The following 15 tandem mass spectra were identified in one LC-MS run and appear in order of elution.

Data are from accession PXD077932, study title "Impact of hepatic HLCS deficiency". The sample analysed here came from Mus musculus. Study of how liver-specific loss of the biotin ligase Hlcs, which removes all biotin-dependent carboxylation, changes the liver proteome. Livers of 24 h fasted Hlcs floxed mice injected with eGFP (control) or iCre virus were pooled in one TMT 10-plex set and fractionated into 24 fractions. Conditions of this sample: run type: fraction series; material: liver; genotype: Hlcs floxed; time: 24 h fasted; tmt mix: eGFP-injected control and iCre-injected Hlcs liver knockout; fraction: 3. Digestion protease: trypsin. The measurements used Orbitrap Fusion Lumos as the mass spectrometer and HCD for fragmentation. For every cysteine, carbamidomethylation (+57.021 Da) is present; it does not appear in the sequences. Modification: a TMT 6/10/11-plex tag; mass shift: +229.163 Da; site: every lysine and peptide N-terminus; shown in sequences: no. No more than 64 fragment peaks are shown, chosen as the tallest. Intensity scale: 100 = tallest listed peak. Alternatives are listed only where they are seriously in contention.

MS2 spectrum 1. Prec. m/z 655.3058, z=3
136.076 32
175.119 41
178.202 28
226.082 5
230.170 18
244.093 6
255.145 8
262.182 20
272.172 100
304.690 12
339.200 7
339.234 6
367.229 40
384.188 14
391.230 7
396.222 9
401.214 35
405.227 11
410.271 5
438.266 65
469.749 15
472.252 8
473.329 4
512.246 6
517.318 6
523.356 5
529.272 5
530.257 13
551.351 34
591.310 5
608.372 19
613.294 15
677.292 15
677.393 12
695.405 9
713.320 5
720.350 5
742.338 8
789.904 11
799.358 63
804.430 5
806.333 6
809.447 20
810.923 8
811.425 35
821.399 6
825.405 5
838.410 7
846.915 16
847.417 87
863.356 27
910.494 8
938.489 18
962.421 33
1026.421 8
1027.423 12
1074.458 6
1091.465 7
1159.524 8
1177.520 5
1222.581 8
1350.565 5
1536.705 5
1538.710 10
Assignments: 175.119 -> y1 +R, 401.214 -> y3 +PE, 530.257 -> y4 +E, 677.292 -> y5 +M(ox), 806.333 -> y6 +E, 863.356 -> y7 +G, 1026.421 -> y8 +Y, 367.229 -> b1 +H, 438.266 -> b2 +A, 551.351 -> b3 +I, 608.372 -> b4 +G, 304.690 -> b4^2+, 695.405 -> b5 +S, 809.447 -> b6 +N, 405.227 -> b6^2+, 938.489 -> b7 +E, 469.749 -> b7^2+, 384.188 -> y3-17, 512.246 -> y4-18, 613.294 -> y5-64, 742.338 -> y6-64, 799.358 -> y7-64, 962.421 -> y8-64, 1091.465 -> y9-64, 677.393 -> b5-18, 339.200 -> b5-18^2+, 396.222 -> b6-18^2+, 339.234 -> a1, 410.271 -> a2, 523.356 -> a3, 910.494 -> a7, 226.082 -> internal-NE-18, 244.093 -> internal-NE, 136.076 -> immonium Y, 230.170 -> cleaved tag
Interpretation: HAIGSNEYGEM(ox)EPER (near certain)
Molecular formula: C79[13C]4H127N22[15N]O30S
Intensity explained: 60%

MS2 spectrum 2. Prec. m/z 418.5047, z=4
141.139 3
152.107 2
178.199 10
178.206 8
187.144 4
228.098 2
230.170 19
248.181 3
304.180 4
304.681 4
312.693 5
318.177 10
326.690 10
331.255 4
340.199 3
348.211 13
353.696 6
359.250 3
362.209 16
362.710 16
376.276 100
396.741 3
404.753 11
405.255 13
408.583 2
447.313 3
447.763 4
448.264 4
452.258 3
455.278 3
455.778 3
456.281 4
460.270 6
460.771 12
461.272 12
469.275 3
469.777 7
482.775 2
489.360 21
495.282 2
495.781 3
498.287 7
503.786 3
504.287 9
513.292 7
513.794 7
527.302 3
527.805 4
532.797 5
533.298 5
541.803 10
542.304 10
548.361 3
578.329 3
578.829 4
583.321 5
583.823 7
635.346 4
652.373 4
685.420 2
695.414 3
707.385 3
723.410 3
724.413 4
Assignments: 376.276 -> y1 +K, 489.360 -> y2 +I, 652.373 -> b3 +REH, 326.690 -> b3^2+, 723.410 -> b4 +A, 362.209 -> b4^2+, 469.275 -> b6^2+ +LT, 359.250 -> y1-17, 498.287 -> b2-17, 635.346 -> b3-17, 318.177 -> b3-17^2+, 353.696 -> b4-17^2+, 460.270 -> b6-18^2+, 503.786 -> b7-18^2+, 695.414 -> a4, 230.170 -> cleaved tag
Interpretation: REHALTSGTIK (near certain)
Molecular formula: C67[13C]8H129N19[15N]2O21
Intensity explained: 45%

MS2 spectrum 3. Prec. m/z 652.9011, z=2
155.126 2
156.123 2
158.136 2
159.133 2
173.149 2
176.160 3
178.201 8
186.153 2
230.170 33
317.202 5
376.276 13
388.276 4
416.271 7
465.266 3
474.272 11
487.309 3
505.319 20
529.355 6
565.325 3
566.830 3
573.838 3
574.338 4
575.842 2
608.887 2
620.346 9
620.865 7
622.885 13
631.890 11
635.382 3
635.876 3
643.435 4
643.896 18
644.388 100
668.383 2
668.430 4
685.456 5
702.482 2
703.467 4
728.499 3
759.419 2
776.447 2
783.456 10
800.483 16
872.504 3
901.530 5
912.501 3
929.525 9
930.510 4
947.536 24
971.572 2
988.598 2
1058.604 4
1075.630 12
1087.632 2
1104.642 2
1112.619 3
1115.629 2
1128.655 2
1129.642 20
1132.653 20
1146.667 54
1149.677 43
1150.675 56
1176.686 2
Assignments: 376.276 -> y1 +K, 505.319 -> y2 +E, 620.346 -> y3 +D, 776.447 -> y4 +R, 988.598 -> y6 +VL, 317.202 -> b1 +S, 416.271 -> b2 +V, 529.355 -> b3 +L, 685.456 -> b4 +R, 800.483 -> b5 +D, 929.525 -> b6 +E, 465.266 -> b6^2+, 487.309 -> y2-18, 759.419 -> y4-17, 872.504 -> y5-17, 971.572 -> y6-17, 668.430 -> b4-17, 783.456 -> b5-17, 912.501 -> b6-17, 388.276 -> a2, 901.530 -> a6, 643.896 -> precursor-18^2+, 644.388 -> precursor-17^2+, 230.170 -> cleaved tag
Interpretation: SVLRDEK (near certain)
Molecular formula: C51[13C]8H103N13[15N]2O17
Intensity explained: 44%

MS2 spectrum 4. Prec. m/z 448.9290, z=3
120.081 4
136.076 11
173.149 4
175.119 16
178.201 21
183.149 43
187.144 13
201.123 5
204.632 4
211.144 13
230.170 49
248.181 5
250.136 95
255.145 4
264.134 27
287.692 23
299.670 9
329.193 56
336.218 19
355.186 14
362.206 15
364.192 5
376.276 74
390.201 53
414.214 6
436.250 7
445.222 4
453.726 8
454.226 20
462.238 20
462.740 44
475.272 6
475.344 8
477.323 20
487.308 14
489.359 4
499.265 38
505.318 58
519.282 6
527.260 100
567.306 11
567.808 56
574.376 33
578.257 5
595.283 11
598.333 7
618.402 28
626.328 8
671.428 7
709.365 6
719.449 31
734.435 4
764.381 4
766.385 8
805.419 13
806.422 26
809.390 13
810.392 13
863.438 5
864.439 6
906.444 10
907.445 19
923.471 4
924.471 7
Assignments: 376.276 -> y1 +K, 505.318 -> y2 +E, 618.402 -> y3 +I, 719.449 -> y4 +T, 390.201 -> b1 +C, 527.260 -> b2 +H, 264.134 -> b2^2+, 626.328 -> b3 +V, 364.192 -> b4^2+ +T, 487.308 -> y2-18, 709.365 -> b4-18, 355.186 -> b4-18^2+, 362.206 -> a1, 499.265 -> a2, 598.333 -> a3, 230.170 -> cleaved tag
Interpretation: CHVTIEK (near certain)
Molecular formula: C53[13C]8H103N13[15N]2O16S
Intensity explained: 41%

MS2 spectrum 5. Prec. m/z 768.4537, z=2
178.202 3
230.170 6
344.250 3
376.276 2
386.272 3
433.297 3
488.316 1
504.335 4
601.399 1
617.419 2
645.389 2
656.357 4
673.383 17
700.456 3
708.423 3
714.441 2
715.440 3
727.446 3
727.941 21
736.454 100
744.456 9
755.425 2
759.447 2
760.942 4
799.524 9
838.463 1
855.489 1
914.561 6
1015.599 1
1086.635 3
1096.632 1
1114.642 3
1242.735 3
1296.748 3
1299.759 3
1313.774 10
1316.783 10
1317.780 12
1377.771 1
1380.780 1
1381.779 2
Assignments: 376.276 -> y1 +K, 433.297 -> y2 +G, 504.335 -> y3 +A, 617.419 -> y4 +I, 386.272 -> b1 +R, 673.383 -> b4 +ATD, 700.456 -> y5-64, 799.524 -> y6-64, 1015.599 -> y8-64, 1086.635 -> y9-64, 656.357 -> b4-17, 755.425 -> b5-17, 855.489 -> b6-64, 1096.632 -> b9-64, 645.389 -> a4, 736.454 -> precursor-64^2+, 759.447 -> precursor-18^2+, 230.170 -> cleaved tag
Interpretation: RATDVM(ox)IAGK (very likely)
Molecular formula: C60[13C]8H120N16[15N]2O19S
Intensity explained: 60%

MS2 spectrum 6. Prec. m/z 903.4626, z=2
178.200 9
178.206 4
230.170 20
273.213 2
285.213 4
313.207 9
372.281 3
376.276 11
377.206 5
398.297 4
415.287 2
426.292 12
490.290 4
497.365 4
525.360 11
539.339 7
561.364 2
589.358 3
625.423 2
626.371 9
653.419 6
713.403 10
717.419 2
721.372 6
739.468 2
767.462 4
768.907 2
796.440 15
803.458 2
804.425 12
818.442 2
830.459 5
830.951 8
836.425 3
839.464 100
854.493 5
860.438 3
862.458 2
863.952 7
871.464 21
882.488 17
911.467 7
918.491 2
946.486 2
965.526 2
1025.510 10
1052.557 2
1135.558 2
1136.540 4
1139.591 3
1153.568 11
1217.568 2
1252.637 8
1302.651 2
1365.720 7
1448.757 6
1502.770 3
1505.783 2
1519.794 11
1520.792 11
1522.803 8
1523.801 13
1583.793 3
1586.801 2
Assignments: 376.276 -> y1 +K, 539.339 -> y2 +Y, 626.371 -> y3 +S, 713.403 -> y4 +S, 860.438 -> y5 +M(ox), 1217.568 -> y8 +QND, 377.206 -> b1 +M(ox), 490.290 -> b2 +L, 589.358 -> b3 +V, 717.419 -> b4 +Q, 946.486 -> b6 +ND, 796.440 -> y5-64, 911.467 -> y6-64, 1025.510 -> y7-64, 1153.568 -> y8-64, 1252.637 -> y9-64, 1365.720 -> y10-64, 426.292 -> b2-64, 525.360 -> b3-64, 653.419 -> b4-64, 767.462 -> b5-64, 882.488 -> b6-64, 561.364 -> a3, 918.491 -> a6, 871.464 -> precursor-64^2+, 230.170 -> cleaved tag
Interpretation: M(ox)LVQNDM(ox)SSYK (very likely)
Molecular formula: C71[13C]8H130N16[15N]2O25S2
Intensity explained: 43%

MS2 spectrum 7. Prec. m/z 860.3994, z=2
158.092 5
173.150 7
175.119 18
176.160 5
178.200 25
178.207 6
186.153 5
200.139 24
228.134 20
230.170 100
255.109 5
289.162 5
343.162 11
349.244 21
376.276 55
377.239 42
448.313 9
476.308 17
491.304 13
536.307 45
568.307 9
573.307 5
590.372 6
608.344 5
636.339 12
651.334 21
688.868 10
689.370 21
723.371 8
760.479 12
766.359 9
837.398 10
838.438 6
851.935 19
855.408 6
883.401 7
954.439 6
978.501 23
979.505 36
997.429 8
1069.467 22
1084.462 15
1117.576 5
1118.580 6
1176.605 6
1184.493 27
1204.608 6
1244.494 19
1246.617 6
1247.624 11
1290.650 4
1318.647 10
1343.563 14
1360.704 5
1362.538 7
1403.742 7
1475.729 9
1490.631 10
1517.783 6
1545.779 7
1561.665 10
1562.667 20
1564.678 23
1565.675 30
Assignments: 376.276 -> y1 +K, 536.307 -> y2 +C, 651.334 -> y3 +D, 766.359 -> y4 +D, 837.398 -> y5 +A, 997.429 -> y6 +C, 1084.462 -> y7 +S, 1244.494 -> y8 +C, 1343.563 -> y9 +V, 377.239 -> b1 +F, 476.308 -> b2 +V, 636.339 -> b3 +C, 723.371 -> b4 +S, 883.401 -> b5 +C, 954.439 -> b6 +A, 1069.467 -> b7 +D, 1184.493 -> b8 +D, 349.244 -> a1, 448.313 -> a2, 608.344 -> a3, 855.408 -> a5, 230.170 -> cleaved tag
Interpretation: FVCSCADDCK (near certain)
Molecular formula: C65[13C]8H116N16[15N]2O23S3
Intensity explained: 50%

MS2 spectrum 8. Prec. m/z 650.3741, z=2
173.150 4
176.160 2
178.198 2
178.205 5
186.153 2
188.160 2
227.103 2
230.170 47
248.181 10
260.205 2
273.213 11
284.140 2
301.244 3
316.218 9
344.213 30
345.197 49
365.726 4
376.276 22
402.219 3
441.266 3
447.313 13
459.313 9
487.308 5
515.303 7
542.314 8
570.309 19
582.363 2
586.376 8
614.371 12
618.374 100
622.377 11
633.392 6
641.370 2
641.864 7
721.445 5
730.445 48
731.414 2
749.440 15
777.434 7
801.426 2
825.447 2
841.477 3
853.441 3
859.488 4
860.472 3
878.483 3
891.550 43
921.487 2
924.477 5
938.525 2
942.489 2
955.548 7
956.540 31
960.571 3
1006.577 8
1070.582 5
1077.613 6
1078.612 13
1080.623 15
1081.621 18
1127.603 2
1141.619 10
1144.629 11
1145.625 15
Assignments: 376.276 -> y1 +K, 447.313 -> y2 +A, 633.392 -> y3 +W, 730.445 -> y4 +P, 365.726 -> y4^2+, 859.488 -> y5 +E, 956.540 -> y6 +P, 344.213 -> b1 +N, 441.266 -> b2 +P, 570.309 -> b3 +E, 853.441 -> b5 +PW, 924.477 -> b6 +A, 841.477 -> y5-18, 938.525 -> y6-18, 316.218 -> a1, 542.314 -> a3, 825.447 -> a5, 641.370 -> precursor-18^2+, 641.864 -> precursor-17^2+, 230.170 -> cleaved tag
Interpretation: NPEPWAK (near certain)
Molecular formula: C55[13C]8H96N12[15N]2O15
Intensity explained: 37%

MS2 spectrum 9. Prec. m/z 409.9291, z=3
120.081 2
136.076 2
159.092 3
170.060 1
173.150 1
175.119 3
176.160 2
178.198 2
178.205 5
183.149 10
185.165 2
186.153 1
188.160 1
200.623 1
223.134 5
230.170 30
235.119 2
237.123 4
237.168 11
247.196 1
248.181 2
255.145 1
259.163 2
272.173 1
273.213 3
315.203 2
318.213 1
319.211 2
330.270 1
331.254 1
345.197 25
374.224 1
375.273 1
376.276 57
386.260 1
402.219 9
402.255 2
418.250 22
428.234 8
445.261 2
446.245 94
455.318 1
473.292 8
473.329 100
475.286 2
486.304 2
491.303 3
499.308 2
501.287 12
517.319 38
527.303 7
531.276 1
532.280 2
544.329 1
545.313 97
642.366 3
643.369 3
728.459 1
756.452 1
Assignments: 376.276 -> y1 +K, 473.329 -> y2 +P, 237.168 -> y2^2+, 345.197 -> b1 +D, 446.245 -> b2 +T, 545.313 -> b3 +V, 642.366 -> b4 +P, 455.318 -> y2-18, 428.234 -> b2-18, 527.303 -> b3-18, 418.250 -> a2, 517.319 -> a3, 230.170 -> cleaved tag
Interpretation: DTVPIPK (very likely)
Molecular formula: C51[13C]8H100N10[15N]2O15
Intensity explained: 81%

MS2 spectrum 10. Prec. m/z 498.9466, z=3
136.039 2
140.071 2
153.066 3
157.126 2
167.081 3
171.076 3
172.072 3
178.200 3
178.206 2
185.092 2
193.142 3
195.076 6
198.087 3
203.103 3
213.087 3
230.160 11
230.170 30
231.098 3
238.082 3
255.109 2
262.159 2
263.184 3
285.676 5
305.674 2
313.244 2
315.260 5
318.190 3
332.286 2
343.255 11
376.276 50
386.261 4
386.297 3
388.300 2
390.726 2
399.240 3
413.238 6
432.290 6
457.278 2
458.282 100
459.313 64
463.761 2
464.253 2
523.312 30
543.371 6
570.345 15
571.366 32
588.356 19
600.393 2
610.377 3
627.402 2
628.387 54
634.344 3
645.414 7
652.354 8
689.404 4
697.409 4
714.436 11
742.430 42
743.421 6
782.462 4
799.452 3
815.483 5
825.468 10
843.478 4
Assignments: 376.276 -> y1 +K, 523.312 -> y2 +M(ox), 262.159 -> y2^2+, 652.354 -> y3 +E, 343.255 -> b1 +L, 458.282 -> b2 +D, 571.366 -> b3 +I, 628.387 -> b4 +G, 742.430 -> b5 +N, 843.478 -> b6 +T, 459.313 -> y2-64, 230.160 -> y2-64^2+, 588.356 -> y3-64, 634.344 -> y3-18, 689.404 -> y4-64, 610.377 -> b4-18, 825.468 -> b6-18, 315.260 -> a1, 543.371 -> a3, 600.393 -> a4, 714.436 -> a5, 815.483 -> a6, 172.072 -> internal-GN, 203.103 -> internal-TE-28, 213.087 -> internal-TE-18, 231.098 -> internal-TE, 230.170 -> cleaved tag
Interpretation: LDIGNTEM(ox)K (near certain)
Molecular formula: C58[13C]8H113N13[15N]2O21S
Intensity explained: 80%

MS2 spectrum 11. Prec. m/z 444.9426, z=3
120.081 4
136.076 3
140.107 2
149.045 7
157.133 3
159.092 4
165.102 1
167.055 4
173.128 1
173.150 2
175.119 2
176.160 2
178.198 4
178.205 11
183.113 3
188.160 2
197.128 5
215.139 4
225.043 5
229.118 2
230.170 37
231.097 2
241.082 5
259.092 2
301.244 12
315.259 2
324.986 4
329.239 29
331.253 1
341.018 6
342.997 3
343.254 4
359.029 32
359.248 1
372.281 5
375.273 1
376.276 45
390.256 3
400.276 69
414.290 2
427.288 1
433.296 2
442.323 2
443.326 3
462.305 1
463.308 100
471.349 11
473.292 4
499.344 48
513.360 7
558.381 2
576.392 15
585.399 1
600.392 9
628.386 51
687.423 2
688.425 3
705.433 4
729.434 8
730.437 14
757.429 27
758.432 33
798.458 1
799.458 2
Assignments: 376.276 -> y1 +K, 463.308 -> y2 +S, 576.392 -> y3 +L, 705.433 -> y4 +E, 329.239 -> b1 +V, 400.276 -> b2 +A, 499.344 -> b3 +V, 628.386 -> b4 +E, 757.429 -> b5 +E, 359.248 -> y1-17, 558.381 -> y3-18, 687.423 -> y4-18, 301.244 -> a1, 372.281 -> a2, 471.349 -> a3, 600.392 -> a4, 729.434 -> a5, 229.118 -> internal-VE, 231.097 -> internal-EE-28, 241.082 -> internal-EE-18, 259.092 -> internal-EE, 230.170 -> cleaved tag
Interpretation: VAVEELSK (near certain)
Molecular formula: C54[13C]8H107N11[15N]2O18
Intensity explained: 71%

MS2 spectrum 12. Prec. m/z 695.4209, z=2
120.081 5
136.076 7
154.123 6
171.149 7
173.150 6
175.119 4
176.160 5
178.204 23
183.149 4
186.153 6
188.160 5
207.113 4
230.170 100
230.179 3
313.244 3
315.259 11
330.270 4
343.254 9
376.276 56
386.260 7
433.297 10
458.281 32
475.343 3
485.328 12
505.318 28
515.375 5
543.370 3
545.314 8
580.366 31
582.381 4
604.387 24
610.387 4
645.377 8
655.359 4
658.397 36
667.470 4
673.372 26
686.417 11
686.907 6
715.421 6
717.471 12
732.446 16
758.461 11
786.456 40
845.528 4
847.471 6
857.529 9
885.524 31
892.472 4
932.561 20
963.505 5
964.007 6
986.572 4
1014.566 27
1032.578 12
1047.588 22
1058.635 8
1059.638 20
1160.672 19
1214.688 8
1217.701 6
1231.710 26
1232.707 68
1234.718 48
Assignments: 376.276 -> y1 +K, 505.318 -> y2 +E, 604.387 -> y3 +V, 717.471 -> y4 +L, 845.528 -> y5 +Q, 932.561 -> y6 +S, 1047.588 -> y7 +D, 343.254 -> b1 +I, 458.281 -> b2 +D, 545.314 -> b3 +S, 673.372 -> b4 +Q, 786.456 -> b5 +L, 885.524 -> b6 +V, 1014.566 -> b7 +E, 655.359 -> b4-18, 315.259 -> a1, 645.377 -> a4, 758.461 -> a5, 857.529 -> a6, 986.572 -> a7, 686.417 -> precursor-18^2+, 686.907 -> precursor-17^2+, 230.170 -> cleaved tag
Interpretation: IDSQLVEK (near certain)
Molecular formula: C56[13C]8H110N12[15N]2O19
Intensity explained: 52%

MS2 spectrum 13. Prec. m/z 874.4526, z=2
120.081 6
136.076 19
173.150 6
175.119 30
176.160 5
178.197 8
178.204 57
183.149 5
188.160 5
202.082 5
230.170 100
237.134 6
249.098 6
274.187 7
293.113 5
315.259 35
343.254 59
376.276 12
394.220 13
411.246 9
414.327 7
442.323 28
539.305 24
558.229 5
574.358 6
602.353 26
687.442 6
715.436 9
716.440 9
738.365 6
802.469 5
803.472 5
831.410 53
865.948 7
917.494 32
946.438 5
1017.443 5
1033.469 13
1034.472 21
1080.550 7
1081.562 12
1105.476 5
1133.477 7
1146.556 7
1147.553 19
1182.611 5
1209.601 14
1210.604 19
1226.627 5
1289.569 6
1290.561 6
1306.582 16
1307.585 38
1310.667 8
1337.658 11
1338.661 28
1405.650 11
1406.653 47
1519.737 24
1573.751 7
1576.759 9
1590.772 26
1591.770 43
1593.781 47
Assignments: 175.119 -> y1 +R, 274.187 -> y2 +V, 411.246 -> y3 +H, 539.305 -> y4 +Q, 831.410 -> y6 +YE, 946.438 -> y7 +D, 1033.469 -> y8 +S, 1146.556 -> y9 +I, 1306.582 -> y10 +C, 1405.650 -> y11 +V, 343.254 -> b1 +L, 442.323 -> b2 +V, 602.353 -> b3 +C, 715.436 -> b4 +I, 802.469 -> b5 +S, 917.494 -> b6 +D, 1080.550 -> b7 +Y, 1209.601 -> b8 +E, 1337.658 -> b9 +Q, 394.220 -> y3-17, 1289.569 -> y10-17, 315.259 -> a1, 414.327 -> a2, 574.358 -> a3, 687.442 -> a4, 865.948 -> precursor-17^2+, 237.134 -> internal-HV, 293.113 -> internal-YE, 558.229 -> internal-YEQH, 136.076 -> immonium Y, 230.170 -> cleaved tag, 803.472 -> b5 iso1, 1210.604 -> b8 iso1, 1290.561 -> y10-17 iso1
Interpretation: LVCISDYEQHVR (near certain)
Molecular formula: C73[13C]4H123N20[15N]O23S
Intensity explained: 56%

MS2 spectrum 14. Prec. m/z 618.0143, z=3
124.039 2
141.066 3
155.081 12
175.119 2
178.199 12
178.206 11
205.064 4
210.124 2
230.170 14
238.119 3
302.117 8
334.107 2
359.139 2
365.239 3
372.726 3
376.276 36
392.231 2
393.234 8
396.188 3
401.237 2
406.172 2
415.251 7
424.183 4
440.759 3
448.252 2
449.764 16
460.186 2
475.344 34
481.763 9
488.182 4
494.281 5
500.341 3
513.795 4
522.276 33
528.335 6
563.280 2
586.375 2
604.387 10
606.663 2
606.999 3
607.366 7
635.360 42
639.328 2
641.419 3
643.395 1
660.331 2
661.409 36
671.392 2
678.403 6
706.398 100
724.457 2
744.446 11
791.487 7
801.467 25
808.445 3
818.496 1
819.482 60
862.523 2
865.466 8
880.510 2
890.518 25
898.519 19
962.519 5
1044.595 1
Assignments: 376.276 -> y1 +K, 475.344 -> y2 +V, 604.387 -> y3 +E, 661.409 -> y4 +G, 808.445 -> y5 +M(ox), 865.466 -> y6 +G, 962.519 -> y7 +P, 481.763 -> y7^2+, 393.234 -> b1 +Y, 522.276 -> b2 +E, 635.360 -> b3 +I, 706.398 -> b4 +A, 819.482 -> b5 +L, 890.518 -> b6 +A, 1044.595 -> b8 +PG, 586.375 -> y3-18, 643.395 -> y4-18, 744.446 -> y5-64, 898.519 -> y7-64, 449.764 -> y7-64^2+, 801.467 -> b5-18, 365.239 -> a1, 494.281 -> a2, 607.366 -> a3, 678.403 -> a4, 791.487 -> a5, 862.523 -> a6, 155.081 -> internal-PG, 205.064 -> internal-GM(ox), 302.117 -> internal-PGM(ox), 334.107 -> internal-M(ox)GE, 359.139 -> internal-PGM(ox)G, 488.182 -> internal-PGM(ox)GE, 230.170 -> cleaved tag
Interpretation: YEIALAPGM(ox)GEVK (near certain)
Molecular formula: C78[13C]8H140N16[15N]2O24S
Intensity explained: 85%

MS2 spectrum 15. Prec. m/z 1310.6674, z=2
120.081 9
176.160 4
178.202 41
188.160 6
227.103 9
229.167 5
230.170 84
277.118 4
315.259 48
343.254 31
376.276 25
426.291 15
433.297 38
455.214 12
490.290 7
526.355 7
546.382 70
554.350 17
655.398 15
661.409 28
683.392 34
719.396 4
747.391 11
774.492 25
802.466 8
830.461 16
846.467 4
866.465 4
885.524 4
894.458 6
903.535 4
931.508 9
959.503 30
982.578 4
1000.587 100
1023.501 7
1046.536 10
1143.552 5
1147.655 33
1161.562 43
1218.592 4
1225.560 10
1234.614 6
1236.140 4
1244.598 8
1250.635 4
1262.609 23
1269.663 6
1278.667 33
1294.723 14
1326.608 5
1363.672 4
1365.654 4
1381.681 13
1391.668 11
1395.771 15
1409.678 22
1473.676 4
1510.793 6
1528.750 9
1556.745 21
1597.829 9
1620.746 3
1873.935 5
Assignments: 376.276 -> y1 +K, 433.297 -> y2 +G, 546.382 -> y3 +L, 661.409 -> y4 +D, 774.492 -> y5 +I, 903.535 -> y6 +E, 1000.587 -> y7 +P, 1147.655 -> y8 +F, 1294.723 -> y9 +F, 1395.771 -> y10 +T, 1510.793 -> y11 +D, 1597.829 -> y12 +S, 1873.935 -> y14 +FE, 343.254 -> b1 +I, 490.290 -> b2 +M(ox), 747.391 -> b4 +QE, 894.458 -> b5 +F, 1023.501 -> b6 +E, 1225.560 -> b8 +SD, 1326.608 -> b9 +T, 1473.676 -> b10 +F, 1620.746 -> b11 +F, 885.524 -> y6-18, 982.578 -> y7-18, 426.291 -> b2-64, 554.350 -> b3-64, 683.392 -> b4-64, 830.461 -> b5-64, 959.503 -> b6-64, 1046.536 -> b7-64, 1161.562 -> b8-64, 1262.609 -> b9-64, 1409.678 -> b10-64, 1556.745 -> b11-64, 315.259 -> a1, 719.396 -> a4, 866.465 -> a5, 1278.667 -> precursor-64^2+, 227.103 -> internal-PE, 277.118 -> internal-EF, 455.214 -> internal-PEID, 120.081 -> immonium F, 230.170 -> cleaved tag
Interpretation: IM(ox)QEFESDTFFPEIDLGK (near certain)
Molecular formula: C114[13C]8H184N22[15N]2O37S
Intensity explained: 84%